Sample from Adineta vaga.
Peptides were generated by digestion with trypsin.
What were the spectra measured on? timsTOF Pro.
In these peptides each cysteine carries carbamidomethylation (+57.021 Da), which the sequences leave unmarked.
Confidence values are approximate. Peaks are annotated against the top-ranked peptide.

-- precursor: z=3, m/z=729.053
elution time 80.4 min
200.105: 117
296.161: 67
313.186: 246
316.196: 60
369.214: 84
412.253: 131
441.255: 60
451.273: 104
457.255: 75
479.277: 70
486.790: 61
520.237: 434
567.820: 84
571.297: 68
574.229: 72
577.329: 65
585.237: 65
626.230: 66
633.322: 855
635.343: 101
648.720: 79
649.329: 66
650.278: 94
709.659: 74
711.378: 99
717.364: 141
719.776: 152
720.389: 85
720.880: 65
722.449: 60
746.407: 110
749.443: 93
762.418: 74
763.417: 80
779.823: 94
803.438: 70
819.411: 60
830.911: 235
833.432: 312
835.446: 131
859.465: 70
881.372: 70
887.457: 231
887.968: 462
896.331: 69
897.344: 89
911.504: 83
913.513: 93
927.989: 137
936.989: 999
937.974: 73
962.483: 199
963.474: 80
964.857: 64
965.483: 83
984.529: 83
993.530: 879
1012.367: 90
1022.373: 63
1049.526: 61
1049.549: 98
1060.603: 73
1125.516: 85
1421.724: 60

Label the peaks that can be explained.
520.237 y4, 633.322 y5 +L, 746.407 y6 +L, 833.432 y7 +S, 962.483 y8 +E, 830.911 y14^2, 887.457 y15^2 +L, 936.989 y16^2 +V, 993.530 y17^2 +I, 200.105 b2 +AQ, 313.186 b3 +I, 412.253 b4 +V, 1060.603 b10, 720.389 b13^2 +YES, 927.989 y16-H2O^2, 984.529 y17-H2O^2, 296.161 b3-NH3, 1421.724 b13-H2O, 711.378 b13-H2O^2

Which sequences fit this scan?
AQIVLLDHGLYESLLSEER [very strong, 99%]

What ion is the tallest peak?
The peak at m/z 936.989 is the ion y16^2, which here means the last 16 residues (VLLDHGLYESLLSEER), charge 2+.